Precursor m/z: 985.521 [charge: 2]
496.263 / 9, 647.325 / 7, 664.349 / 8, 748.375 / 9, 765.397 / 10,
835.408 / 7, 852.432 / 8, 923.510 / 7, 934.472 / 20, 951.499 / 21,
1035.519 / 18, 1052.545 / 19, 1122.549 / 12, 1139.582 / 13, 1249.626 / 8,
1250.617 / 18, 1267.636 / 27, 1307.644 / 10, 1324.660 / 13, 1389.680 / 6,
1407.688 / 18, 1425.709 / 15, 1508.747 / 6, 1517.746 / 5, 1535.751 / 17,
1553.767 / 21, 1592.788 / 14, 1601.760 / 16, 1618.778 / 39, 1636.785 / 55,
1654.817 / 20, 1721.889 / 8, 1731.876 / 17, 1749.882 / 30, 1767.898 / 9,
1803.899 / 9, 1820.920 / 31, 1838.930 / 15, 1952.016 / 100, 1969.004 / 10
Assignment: QPRNPATSVTSQGTQTLAL (secure, 99%)
Elemental formula: C82H140N26O30
Calculated monoisotopic mass: 1969.0229 Da
Bonds covered: 14 of 18
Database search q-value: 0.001
From protein: Activating molecule in BECN1-regulated autophagy protein 1 (AMBRA1, Q9C0C7)
Location: 1091-1109
Organism: Homo sapiens
Precursor neutral mass: 1969.027 Da
Order not fixed by the main ion series: Q1-N4, P5-A6
Fragment matches: 496.26 = b4 | 647.33 = b6-NH3 | 664.35 = b6 | 748.38 = b7-NH3 | 765.40 = b7 | 835.41 = b8-NH3 | 852.43 = b8 | 923.51 = a9 | 934.47 = b9-NH3 | 951.50 = b9 | 1035.52 = b10-NH3 | 1052.55 = b10 | 1122.55 = b11-NH3 | 1139.58 = b11 | 1249.63 = b12-H2O | 1250.62 = b12-NH3 | 1267.64 = b12 | 1307.64 = b13-NH3 | 1324.66 = b13 | 1407.69 = b14-H2O | 1425.71 = b14 | 1535.75 = b15-H2O | 1553.77 = b15 | 1654.82 = b16 | 1749.88 = b17-H2O | 1767.90 = b17 | 1820.92 = b18-H2O | 1838.93 = b18

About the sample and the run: Sample organism: Homo sapiens. Sample conditions: strain: C1R.B*07:02; material: B-lymphoblastoid cells; genotype: transfected with HLA-B*07:02; treatment: uninfected; extract: HLA class I peptides immunopurified with W6/32 antibody; fraction: pool 7. No protease digestion was performed before the peptides were measured. Spectrometer: Q Exactive.